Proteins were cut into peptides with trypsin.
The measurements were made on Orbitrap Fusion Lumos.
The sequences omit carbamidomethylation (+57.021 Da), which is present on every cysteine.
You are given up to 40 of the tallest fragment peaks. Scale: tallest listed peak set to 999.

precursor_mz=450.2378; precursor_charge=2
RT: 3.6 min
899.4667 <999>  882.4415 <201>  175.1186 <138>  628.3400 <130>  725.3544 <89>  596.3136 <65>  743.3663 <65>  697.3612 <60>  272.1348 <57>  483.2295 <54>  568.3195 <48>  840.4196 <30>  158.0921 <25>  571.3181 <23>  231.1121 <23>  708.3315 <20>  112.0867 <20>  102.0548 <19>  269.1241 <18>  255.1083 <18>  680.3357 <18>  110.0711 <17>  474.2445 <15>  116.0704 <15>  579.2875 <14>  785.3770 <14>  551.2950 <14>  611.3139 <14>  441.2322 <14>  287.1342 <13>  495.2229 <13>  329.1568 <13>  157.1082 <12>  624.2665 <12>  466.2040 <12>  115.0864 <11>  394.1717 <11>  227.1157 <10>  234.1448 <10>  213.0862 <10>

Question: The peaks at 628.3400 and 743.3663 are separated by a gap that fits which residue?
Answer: A residue mass of 115.0269, that of aspartate (D), matches the observed gap of 115.0263.

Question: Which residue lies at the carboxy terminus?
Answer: R = arginine.

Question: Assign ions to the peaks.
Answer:
102.0548  Imm-E
112.0867  Imm-R-NH3
157.1082  y1-H2O
158.0921  y1-NH3
175.1186  y1
255.1083  b2-NH3
272.1348  b2
287.1342  y2-NH3
329.1568  b3
441.2322  precursor-H2O²⁺
466.2040  b5-NH3
483.2295  b5
568.3195  a6
571.3181  y5
579.2875  b6-NH3
596.3136  b6
611.3139  y6-NH3
628.3400  y6
697.3612  a7
708.3315  b7-NH3
725.3544  b7
743.3663  y7
899.4667  precursor

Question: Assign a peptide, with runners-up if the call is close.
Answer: RDGPGLER
Assignment confidence: 0.99
Could also be: nothing close